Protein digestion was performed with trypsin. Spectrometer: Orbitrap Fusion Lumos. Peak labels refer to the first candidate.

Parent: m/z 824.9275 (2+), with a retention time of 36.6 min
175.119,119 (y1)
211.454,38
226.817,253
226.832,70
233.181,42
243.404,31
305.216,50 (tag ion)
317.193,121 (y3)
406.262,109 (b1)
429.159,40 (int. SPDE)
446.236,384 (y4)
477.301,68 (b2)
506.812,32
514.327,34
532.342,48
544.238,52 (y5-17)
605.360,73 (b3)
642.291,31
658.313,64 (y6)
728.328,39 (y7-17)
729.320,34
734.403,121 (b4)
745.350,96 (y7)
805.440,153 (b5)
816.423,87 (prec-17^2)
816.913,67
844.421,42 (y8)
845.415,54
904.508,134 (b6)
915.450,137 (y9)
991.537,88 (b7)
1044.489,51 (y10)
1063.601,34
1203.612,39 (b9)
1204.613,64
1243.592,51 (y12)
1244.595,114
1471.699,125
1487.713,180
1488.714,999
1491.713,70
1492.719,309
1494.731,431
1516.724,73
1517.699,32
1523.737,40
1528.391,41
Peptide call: [TMTpro]-TAQEAVSPDEAAR
ID confidence: confident, 99%
Alternative assignments: -
Formula: C62[13C]7H114N18[15N]2O26 | Precursor error: +1.0 ppm | Cleavages seen: 10 of 12 | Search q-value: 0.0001 | Precursor neutral mass: 1647.840 Da | Residues the ladder does not order: P8-D9